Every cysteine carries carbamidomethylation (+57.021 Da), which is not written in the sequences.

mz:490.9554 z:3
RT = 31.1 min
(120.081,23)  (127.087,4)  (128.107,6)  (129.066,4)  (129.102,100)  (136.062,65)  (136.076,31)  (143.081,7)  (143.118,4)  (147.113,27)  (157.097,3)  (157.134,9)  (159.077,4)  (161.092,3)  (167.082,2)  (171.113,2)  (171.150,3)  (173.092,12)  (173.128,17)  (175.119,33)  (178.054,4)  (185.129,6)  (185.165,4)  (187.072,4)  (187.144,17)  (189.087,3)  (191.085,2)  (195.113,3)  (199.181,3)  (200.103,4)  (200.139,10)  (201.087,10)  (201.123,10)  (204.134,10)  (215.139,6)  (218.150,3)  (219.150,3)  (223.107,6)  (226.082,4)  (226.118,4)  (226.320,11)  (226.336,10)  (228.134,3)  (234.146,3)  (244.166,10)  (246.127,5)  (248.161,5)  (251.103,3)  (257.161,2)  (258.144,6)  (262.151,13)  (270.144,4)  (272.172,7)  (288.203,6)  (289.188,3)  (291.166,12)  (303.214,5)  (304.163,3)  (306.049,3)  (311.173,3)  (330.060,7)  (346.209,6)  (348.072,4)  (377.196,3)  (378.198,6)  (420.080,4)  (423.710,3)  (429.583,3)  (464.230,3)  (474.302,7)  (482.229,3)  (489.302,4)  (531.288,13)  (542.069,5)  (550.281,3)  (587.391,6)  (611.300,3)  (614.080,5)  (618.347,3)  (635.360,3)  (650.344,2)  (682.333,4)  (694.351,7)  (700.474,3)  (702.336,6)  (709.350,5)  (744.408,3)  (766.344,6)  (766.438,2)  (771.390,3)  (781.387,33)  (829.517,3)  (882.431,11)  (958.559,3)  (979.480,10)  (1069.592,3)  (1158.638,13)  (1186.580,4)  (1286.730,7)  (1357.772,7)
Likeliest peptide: IAKAEEELIKAQK [fairly high, 90%]
Modifications: none | Chemical formula: C65H115N17O21 | Monoisotopic mass: 1469.8453 Da | Mass error: -0.7 ppm | Protein's organism: Rattus norvegicus | Neutral mass: 1469.844 Da | Order taken from the database: A4-E5, A11-Q12
Identified fragments: 129.102 [y1-18], 147.113 [y1], 157.134 [a2], 185.129 [b2], 257.161 [y2-18], 258.144 [y2-17], 346.209 [y3], 377.196 [b7-18^2], 429.583 [y11^3], 474.302 [y4], 587.391 [y5], 635.360 [y11-17^2], 700.474 [y6], 771.390 [b7], 829.517 [y7], 958.559 [y8], 1069.592 [y9-18], 1158.638 [y10], 1286.730 [y11], 1357.772 [y12]

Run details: The biological material was derived from Rattus norvegicus. Experimental condition: strain: Brown Norway; material: visual cortex; treatment: orchiectomy. The digesting enzyme was trypsin. Recorded on Orbitrap Exploris 480.